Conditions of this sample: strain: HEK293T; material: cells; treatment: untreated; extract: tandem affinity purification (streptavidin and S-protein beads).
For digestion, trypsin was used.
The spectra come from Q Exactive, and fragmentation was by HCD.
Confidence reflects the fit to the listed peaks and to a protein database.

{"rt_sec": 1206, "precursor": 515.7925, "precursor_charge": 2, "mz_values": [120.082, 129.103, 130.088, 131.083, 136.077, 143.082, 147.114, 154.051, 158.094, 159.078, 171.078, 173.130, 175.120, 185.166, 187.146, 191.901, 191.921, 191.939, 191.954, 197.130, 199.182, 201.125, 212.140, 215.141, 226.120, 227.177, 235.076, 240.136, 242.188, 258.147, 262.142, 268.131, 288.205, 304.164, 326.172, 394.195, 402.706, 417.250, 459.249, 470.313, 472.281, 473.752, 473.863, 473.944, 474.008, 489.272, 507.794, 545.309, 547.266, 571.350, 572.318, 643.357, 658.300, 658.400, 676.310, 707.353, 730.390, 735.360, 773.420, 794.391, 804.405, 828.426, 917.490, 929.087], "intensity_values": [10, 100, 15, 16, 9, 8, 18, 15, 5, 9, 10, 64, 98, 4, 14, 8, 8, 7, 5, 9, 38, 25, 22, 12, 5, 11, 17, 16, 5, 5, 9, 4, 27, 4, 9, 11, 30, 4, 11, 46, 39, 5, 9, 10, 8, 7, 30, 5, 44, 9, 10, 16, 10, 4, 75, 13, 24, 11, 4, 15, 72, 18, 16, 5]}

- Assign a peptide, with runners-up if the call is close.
  ILKEGWER
Certainty: very high, 99%
Other contenders: nothing close

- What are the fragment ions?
  158.094 → y1-NH3
175.120 → y1
199.182 → a2
227.177 → b2
304.164 → y2
394.195 → y6-NH3 2+
402.706 → y6 2+
459.249 → y7 2+
547.266 → y4
658.300 → y5-H2O
676.310 → y5
804.405 → y6
917.490 → y7

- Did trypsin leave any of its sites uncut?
  The count is 1, after K3.

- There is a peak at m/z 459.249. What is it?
  Ion: y7 2+. m/z: 459.249. Corresponds to the last 7 residues (LKEGWER), charge 2+.

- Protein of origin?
  Structure-specific endonuclease subunit SLX4 (SLX4, Q8IY92), residues 508 to 515.

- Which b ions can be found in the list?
  b2.